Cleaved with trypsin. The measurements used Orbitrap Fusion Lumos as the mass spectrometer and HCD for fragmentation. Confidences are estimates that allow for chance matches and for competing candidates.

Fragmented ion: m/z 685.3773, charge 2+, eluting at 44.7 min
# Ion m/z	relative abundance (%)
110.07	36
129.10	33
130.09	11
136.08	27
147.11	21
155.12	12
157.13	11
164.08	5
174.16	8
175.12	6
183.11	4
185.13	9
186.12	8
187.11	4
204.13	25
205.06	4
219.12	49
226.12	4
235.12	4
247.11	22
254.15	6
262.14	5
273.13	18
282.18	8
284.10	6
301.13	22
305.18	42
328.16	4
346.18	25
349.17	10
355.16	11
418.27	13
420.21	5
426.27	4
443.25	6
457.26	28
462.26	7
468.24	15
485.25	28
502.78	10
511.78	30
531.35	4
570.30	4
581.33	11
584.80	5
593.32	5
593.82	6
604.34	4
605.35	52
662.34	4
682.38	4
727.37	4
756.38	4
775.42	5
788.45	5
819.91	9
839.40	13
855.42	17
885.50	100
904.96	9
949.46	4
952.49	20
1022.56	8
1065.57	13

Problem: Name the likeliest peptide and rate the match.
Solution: ALYHPEQIITGK [near certain, 98%]

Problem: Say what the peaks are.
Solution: 110.07: immonium H | 129.10: y1-H2O | 130.09: y1-NH3 | 136.08: immonium Y | 147.11: y1 | 157.13: a2 | 185.13: b2 | 186.12: y2-H2O | 187.11: y2-NH3 | 204.13: y2 | 235.12: int. HP | 273.13: int. YH-CO | 301.13: int. YH | 305.18: y3 | 355.16: int. PEQ | 418.27: y4 | 420.21: b7^2 | 443.25: y8^2 | 457.26: a4 | 468.24: int. PEQI | 485.25: b4 | 502.78: y9-H2O^2 | 511.78: y9^2 | 531.35: y5 | 581.33: int. PEQII | 584.80: y10-NH3^2 | 593.32: y10^2 | 593.82: y10^2 M+1 | 682.38: int. PEQIIT | 788.45: y7 | 839.40: b7 | 885.50: y8 | 952.49: b8 | 1022.56: y9 | 1065.57: b9

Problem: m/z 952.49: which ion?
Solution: What appears at m/z 952.49 is b8, namely the first 8 residues (ALYHPEQI), charge 1+.